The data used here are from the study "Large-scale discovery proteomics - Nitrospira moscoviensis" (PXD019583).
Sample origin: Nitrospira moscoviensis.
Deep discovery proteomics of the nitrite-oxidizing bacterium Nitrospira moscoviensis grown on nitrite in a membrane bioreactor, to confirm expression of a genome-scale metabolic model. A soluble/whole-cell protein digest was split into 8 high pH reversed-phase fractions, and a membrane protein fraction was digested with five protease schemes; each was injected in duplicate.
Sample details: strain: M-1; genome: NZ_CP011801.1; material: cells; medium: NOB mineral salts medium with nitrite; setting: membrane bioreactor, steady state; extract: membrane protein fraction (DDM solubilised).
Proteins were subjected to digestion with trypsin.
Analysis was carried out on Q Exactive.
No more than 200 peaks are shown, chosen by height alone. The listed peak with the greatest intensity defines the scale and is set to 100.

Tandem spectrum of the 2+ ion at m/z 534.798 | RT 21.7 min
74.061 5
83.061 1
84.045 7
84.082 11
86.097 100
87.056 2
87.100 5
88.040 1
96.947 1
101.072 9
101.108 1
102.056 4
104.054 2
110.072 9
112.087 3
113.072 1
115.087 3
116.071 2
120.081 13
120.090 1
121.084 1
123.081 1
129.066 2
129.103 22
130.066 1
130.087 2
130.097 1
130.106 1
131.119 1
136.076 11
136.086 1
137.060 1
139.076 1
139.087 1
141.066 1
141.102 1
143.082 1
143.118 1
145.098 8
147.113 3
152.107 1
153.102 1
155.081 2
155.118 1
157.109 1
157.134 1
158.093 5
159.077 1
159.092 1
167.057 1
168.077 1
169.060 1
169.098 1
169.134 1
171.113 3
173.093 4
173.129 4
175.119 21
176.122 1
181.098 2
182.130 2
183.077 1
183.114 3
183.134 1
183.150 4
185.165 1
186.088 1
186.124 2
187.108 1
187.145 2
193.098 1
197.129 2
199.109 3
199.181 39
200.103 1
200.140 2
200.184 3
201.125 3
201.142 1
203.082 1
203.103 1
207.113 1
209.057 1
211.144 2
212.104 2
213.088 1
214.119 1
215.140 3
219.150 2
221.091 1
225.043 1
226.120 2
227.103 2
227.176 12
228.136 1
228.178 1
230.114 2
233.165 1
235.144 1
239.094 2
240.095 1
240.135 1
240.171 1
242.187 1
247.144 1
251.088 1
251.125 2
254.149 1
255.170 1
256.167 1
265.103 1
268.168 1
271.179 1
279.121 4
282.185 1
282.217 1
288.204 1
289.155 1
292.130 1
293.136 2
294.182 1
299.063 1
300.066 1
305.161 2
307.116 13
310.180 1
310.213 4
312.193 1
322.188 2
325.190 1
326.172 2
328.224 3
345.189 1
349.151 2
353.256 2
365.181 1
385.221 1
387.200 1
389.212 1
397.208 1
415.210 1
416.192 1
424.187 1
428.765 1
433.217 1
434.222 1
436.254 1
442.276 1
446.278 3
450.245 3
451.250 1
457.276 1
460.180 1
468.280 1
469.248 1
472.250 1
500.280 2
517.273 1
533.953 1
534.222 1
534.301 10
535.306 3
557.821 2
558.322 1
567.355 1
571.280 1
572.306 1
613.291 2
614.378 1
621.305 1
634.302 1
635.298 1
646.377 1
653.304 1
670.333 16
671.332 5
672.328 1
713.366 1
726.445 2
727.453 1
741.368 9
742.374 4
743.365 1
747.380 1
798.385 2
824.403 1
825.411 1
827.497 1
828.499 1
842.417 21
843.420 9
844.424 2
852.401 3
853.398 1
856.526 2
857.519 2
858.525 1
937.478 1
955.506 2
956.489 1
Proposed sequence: LLTAGYQFR (confidence 99%)
Mods: none
Intensity explained: 59%
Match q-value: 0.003
Protein match: Putative Vitamin B12 transporter BtuB (NITMOv2_1830, A0A0K2GBC1)
Organism: Nitrospira moscoviensis
Termini: one end was not made by the enzyme
Order taken from the database: G5-Y6
Ion assignments:
ion	m/z
imm(T)	74.061
imm(Q-NH3)	84.045
imm(L/I)	86.097
imm(L/I)+i	87.100
imm(Q)	101.072
imm(R-NH3)	112.087
imm(F)	120.081
imm(F)+i	121.084
internal-AG	129.066
imm(Y)	136.076
internal-TA-CO	145.098
internal-TA-H2O	155.081
y1-H2O	157.109
y1-NH3	158.093
internal-TA	173.093
y1	175.119
y1+i	176.122
internal-LT-CO	187.145
internal-GY-CO	193.098
internal-LT-H2O	197.129
a2	199.181
a2+i	200.184
internal-TAG-H2O	212.104
internal-LT	215.140
internal-GY	221.091
b2	227.176
b2+i	228.178
internal-TAG	230.114
internal-YQ	292.130
y2-NH3	305.161
b3-H2O	310.213
y2	322.188
b3	328.224
internal-GYQ	349.151
y3-NH3	433.217
y3-NH3+i	434.222
y3	450.245
y3+i	451.250
y8-H2O²⁺	469.248
y5-NH3	653.304
y5	670.333
y5+i	671.332
y6	741.368
y6+i	742.374
y7-H2O	824.403
y7	842.417
y7+i	843.420
y7+2i	844.424
y8	955.506